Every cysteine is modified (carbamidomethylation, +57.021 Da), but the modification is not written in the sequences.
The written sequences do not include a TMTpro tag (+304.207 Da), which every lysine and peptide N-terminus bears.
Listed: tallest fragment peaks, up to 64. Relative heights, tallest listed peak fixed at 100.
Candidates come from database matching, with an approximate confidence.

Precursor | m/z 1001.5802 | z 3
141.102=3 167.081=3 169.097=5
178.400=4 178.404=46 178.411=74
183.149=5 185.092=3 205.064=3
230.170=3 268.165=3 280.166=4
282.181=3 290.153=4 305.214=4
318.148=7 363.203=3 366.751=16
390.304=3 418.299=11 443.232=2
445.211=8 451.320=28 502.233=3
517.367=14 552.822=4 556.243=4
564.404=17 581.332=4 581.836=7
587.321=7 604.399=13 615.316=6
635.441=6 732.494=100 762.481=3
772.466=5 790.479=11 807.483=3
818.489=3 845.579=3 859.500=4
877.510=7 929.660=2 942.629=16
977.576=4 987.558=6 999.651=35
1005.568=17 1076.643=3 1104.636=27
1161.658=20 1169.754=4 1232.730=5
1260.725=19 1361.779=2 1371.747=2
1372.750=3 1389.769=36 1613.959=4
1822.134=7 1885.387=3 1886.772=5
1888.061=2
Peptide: IVSWSQVGVEPSIM[Oxidation]GIGPIPAIK
How sure: 99%
Close rivals: nothing close
Mods: oxidation on M14
Molecular formula: C126[13C]14H230N28[15N]4O37S
Calculated monoisotopic mass: 3001.7171 Da
Precursor mass error: +0.5 ppm
Intensity explained: 72%
Bond coverage: 18 of 22
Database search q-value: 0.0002
Protein match: Acetyl-CoA acetyltransferase, cytosolic (ACAT2, Q9BWD1)
Position in protein: 280-302
Stretches of unproven order: P11-M14, G15-I16
Fragment ions:
  141.102 internal-PA-CO
  167.081 internal-PS-H2O
  169.097 internal-PA
  185.092 internal-PS
  205.064 internal-M[Oxidation]G
  268.165 internal-IGP
  282.181 internal-IPA
  305.214 cleaved tag
  318.148 internal-IM[Oxidation]G
  366.751 y4^2+
  390.304 a1
  418.299 b1
  445.211 internal-PSIM[Oxidation]
  451.320 y1
  502.233 internal-PSIM[Oxidation]G
  517.367 b2
  564.404 y2
  604.399 b3
  615.316 internal-PSIM[Oxidation]GI
  635.441 y3
  732.494 y4
  762.481 a4
  772.466 b4-H2O
  790.479 b4
  807.483 y13^2+
  845.579 y5
  859.500 b5-H2O
  877.510 b5
  942.629 y6
  977.576 a6
  987.558 b6-H2O
  999.651 y7
  1005.568 b6
  1076.643 a7
  1104.636 b7
  1161.658 b8
  1169.754 y9
  1232.730 a9
  1260.725 b9
  1361.779 a10
  1371.747 b10-H2O
  1372.750 b10-NH3
  1389.769 b10
  1613.959 y13

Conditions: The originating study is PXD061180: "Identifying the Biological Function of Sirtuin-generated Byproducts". The sample was obtained from Homo sapiens. Sample conditions: strain: HCT116; material: cell lysate; extract: soluble fraction after 48-58 °C heat gradient; multiplexed treatments: water control, O-acetyl-ADP-ribose, ADP-ribose, nicotinamide, NAD, AMP (1 mM each). Protein digestion was performed with trypsin. The measurements used Orbitrap Fusion Lumos as the mass spectrometer and HCD for fragmentation.